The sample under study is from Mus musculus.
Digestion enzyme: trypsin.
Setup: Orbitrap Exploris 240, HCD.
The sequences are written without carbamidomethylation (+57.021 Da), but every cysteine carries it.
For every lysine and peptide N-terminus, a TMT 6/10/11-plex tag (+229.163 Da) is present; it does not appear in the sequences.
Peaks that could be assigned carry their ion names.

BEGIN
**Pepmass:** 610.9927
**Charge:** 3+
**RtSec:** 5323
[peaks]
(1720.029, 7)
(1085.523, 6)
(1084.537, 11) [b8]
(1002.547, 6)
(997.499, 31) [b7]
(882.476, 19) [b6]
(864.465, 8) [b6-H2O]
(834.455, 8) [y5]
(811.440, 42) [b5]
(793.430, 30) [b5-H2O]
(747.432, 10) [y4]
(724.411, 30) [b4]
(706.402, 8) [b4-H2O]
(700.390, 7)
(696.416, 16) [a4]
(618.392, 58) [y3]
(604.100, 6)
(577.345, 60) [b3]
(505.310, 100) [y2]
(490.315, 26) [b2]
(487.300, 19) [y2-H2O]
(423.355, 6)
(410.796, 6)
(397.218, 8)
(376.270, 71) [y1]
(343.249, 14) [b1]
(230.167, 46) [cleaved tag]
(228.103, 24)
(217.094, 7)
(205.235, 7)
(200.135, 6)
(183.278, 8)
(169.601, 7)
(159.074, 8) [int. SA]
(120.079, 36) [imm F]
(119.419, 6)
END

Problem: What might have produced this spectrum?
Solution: IFSFSADSELEK
Confidence: very strong

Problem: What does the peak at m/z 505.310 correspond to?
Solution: m/z 505.310: y2, the last 2 residues (EK), charge 1+.

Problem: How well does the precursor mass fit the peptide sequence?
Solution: -13.9 ppm, based on a calculated m/z of 611.0012.